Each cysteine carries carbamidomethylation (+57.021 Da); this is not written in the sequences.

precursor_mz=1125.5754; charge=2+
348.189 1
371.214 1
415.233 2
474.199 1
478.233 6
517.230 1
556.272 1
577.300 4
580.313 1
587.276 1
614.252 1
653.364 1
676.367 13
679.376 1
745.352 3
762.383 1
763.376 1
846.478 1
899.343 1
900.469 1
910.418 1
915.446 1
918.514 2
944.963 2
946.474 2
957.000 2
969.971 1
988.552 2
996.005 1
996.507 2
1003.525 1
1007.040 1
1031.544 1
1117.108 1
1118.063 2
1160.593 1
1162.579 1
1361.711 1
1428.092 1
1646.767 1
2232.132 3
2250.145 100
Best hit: FITAGNASQLSDGAAAVVVMEAK [high, 90%]
Calculated monoisotopic mass: 2249.1362 Da | Bond coverage: 9 of 22 | Taxon: Caulobacter vibrioides | Observed mass: 2249.136 Da
Interpreted peaks: y(4) at 478.233, y(5) at 577.300, y(6) at 676.367, y(8) at 846.478, y(10) at 988.552, y(12) at 1160.593, y(20)(2+) at 944.963, b(8) at 762.383, b(10) at 1003.525, y(9)-17 at 900.469, b(4)-18 at 415.233, b(6)-17 at 587.276, b(8)-17 at 745.352, prec at 2250.145

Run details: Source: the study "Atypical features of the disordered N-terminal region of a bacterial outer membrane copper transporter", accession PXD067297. The sample was sourced from Caulobacter vibrioides NA1000. The sample: strain: NA1000; medium: PYE. Enzymatic digestion was performed using trypsin. Note that the instrument was timsTOF Pro.